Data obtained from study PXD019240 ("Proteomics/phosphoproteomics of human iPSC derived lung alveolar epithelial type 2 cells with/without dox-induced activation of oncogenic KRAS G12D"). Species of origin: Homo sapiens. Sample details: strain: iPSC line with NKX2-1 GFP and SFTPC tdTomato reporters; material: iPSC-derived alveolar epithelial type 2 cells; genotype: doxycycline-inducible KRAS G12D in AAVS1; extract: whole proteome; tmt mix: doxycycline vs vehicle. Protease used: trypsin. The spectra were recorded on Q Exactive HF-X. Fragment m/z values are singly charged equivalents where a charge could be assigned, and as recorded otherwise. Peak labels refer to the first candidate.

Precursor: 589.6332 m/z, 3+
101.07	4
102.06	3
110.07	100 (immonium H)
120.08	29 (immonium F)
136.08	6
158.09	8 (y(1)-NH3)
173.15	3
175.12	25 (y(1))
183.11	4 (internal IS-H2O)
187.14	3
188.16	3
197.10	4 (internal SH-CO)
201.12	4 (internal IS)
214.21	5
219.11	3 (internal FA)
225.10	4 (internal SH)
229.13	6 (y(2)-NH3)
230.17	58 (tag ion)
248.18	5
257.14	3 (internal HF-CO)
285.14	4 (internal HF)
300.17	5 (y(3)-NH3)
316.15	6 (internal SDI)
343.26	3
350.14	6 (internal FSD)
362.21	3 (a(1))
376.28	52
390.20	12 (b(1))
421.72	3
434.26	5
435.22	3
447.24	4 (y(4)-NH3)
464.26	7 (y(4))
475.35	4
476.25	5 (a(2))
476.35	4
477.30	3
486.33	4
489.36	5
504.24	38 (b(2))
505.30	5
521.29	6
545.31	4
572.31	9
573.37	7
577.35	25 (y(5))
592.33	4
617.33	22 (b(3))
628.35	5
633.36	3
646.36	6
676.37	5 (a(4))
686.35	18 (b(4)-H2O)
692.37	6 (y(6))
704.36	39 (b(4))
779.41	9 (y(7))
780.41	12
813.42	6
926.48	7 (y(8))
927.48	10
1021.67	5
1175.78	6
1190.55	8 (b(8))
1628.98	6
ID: (+229.16)-C(+57.02)NISHFSDIFAAR (99%)
PTMs: a TMT 6/10/11-plex tag on the N-terminus and carbamidomethylation on C1 | Formula: C75[13C]4H120N21[15N]O22S | Backbone bonds with an ion: 10 of 12 | From protein: Arginine-glutamic acid dipeptide repeats protein (RERE, Q9P2R6)